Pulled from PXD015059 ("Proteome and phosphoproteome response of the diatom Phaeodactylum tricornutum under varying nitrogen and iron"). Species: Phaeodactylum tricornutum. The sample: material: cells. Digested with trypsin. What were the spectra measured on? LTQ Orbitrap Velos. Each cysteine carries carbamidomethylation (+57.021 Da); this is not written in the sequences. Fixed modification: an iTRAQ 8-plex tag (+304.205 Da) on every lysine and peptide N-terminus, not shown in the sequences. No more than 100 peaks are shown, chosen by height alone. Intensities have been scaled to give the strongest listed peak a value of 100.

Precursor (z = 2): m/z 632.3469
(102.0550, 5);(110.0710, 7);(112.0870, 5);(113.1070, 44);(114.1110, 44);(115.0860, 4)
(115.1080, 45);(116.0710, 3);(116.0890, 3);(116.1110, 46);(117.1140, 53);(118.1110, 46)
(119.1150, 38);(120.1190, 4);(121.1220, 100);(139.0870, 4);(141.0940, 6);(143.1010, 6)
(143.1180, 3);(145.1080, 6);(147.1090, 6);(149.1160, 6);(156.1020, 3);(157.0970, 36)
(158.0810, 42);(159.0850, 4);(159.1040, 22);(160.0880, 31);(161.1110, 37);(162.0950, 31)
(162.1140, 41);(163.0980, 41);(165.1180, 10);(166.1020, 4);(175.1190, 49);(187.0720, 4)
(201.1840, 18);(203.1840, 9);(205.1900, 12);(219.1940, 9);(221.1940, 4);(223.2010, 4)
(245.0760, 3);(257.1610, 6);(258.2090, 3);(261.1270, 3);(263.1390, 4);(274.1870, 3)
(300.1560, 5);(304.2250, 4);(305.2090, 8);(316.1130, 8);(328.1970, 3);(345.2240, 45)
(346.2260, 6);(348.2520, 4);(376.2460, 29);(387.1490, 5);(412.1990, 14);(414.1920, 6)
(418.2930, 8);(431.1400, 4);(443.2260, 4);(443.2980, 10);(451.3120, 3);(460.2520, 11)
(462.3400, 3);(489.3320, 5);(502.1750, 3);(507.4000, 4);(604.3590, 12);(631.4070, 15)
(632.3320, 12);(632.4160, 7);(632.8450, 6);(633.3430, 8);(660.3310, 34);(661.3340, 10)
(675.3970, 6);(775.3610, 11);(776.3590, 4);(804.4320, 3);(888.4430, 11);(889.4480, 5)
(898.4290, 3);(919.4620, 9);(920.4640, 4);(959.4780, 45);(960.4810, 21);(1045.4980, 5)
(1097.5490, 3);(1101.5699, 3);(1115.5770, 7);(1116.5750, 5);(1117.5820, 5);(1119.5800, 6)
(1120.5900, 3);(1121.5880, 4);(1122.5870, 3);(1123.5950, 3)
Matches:
  AIDAEDAVR (prob. 99%)
Modifications: only the fixed ones; Mass error: +1.5 ppm; Matched intensity: 52%; Bond coverage: 8 of 8; Protein match: CBS domain-containing protein (PHATRDRAFT_44512, B7FUD1); Protein's organism: Phaeodactylum tricornutum; Order not shown by the fragments: none
Fragment annotation: 121.1220 is reporter ion | 117.1140 is reporter ion | 175.1190 is y1 | 118.1110 is reporter ion | 116.1110 is reporter ion | 345.2240 is y3 | 115.1080 is reporter ion | 113.1070 is reporter ion | 114.1110 is reporter ion | 119.1150 is reporter ion | 660.3310 is y6 | 376.2460 is b1 | 604.3590 is b3 | 460.2520 is y4 | 775.3610 is y7 | 888.4430 is y8 | 661.3340 is y6 iso1 | 919.4620 is b6 | 316.1130 is int(DAE) | 346.2260 is y3 iso1 | 257.1610 is y2-NH3 | 675.3970 is b4 | 102.0550 is imm(E) | 489.3320 is b2 | 112.0870 is imm(R-NH3) | 387.1490 is int(AEDA) | 889.4480 is y8 iso1 | 300.1560 is int(IDA) | 120.1190 is reporter ion | 431.1400 is int(DAED) | 920.4640 is b6 iso1 | 443.2260 is y4-NH3 | 348.2520 is a1 | 776.3590 is y7 iso1 | 274.1870 is y2 | 328.1970 is y3-NH3 | 804.4320 is b5